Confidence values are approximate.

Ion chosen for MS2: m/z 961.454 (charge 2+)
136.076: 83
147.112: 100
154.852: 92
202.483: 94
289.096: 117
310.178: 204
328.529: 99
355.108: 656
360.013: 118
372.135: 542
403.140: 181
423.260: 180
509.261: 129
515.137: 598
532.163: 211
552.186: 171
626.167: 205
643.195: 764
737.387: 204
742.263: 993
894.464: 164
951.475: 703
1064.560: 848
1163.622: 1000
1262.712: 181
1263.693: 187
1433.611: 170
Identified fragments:
mz,ion
1163.622,y10
742.263,b6-NH3
1064.560,y9
643.195,b5-NH3
951.475,y8
355.108,b3-NH3
515.137,b4-NH3
372.135,b3
532.163,b4
737.387,y6
310.178,y2
1262.712,y11
403.140,internal NC[Carbamidomethyl]Q
423.260,y3
289.096,internal C[Carbamidomethyl]Q
147.112,y1
136.076,Y immonium
Peptide candidates:
#1 C[Carbamidomethyl]PNC[Carbamidomethyl]QVVIDVNEALYK (0.90)
Modifications: carbamidomethylation on C1 and carbamidomethylation on C4
Chemical formula: C82H132N22O27S2
Monoisotopic mass: 1920.9074 Da
Explained intensity: 84%
Bonds covered: 10 of 15
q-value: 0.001
From protein: DUF2130 domain-containing protein (F7218_06250, A0A7K1P1I7)
Protein positions: 11-26
Organism: Helicobacter pylori
Measured neutral mass: 1920.893 Da
Order taken from the database: C1-N3, D9-V10, N11-A13

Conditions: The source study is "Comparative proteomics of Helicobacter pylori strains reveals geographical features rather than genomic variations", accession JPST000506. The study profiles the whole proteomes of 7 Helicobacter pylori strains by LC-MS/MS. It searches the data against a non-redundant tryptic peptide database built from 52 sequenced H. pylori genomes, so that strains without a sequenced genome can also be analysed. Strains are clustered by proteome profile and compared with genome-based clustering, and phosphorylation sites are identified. Recorded for this sample: organism: Helicobacter pylori. Digestion of the proteins employed trypsin.